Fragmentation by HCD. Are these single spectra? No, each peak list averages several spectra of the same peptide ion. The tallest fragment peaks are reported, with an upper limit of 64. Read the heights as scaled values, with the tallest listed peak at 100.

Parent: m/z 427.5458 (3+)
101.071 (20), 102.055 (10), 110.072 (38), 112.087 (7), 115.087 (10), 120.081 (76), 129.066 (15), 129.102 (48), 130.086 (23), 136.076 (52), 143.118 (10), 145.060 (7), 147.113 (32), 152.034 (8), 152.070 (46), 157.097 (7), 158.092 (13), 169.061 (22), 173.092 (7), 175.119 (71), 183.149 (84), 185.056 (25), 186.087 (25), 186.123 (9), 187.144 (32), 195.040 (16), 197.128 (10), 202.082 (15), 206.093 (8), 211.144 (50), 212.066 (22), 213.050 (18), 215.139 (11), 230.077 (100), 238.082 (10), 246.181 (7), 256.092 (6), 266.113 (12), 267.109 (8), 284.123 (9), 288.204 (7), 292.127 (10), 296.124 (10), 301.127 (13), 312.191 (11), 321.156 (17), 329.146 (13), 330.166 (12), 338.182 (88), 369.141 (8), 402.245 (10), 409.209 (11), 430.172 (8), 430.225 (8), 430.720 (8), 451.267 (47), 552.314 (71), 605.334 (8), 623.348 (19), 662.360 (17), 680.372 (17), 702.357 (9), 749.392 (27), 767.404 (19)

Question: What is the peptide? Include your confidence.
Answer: DNVGQSGATIYR
ID confidence: 0.99
Next best: none close

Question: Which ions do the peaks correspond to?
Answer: immonium Q 101.071, immonium R-NH3 112.087, int. GA 129.066, int. VG-CO 129.102, immonium Y 136.076, int. SG 145.060, int. VG 157.097, y1-NH3+ 158.092, int. AT 173.092, y1+ 175.119, int. GQ 186.087, int. TI-CO 187.144, int. TI-H2O 197.128, a2+ 202.082, b2-H2O+ 212.066, b2-NH3+ 213.050, int. TI 215.139, b2+ 230.077, y2-NH3+ 321.156, b3+ 329.146, y2+ 338.182, b4-NH3+ 369.141, y3+ 451.267, y4+ 552.314, y5+ 623.348, y6-H2O+ 662.360, y6+ 680.372, y7-H2O+ 749.392, y7+ 767.404

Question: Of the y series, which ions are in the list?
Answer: y1, y2, y3, y4, y5, y6 and y7.

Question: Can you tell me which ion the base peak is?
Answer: Assignment for m/z 230.077: b2+, i.e. the first 2 residues (DN), charge 1+.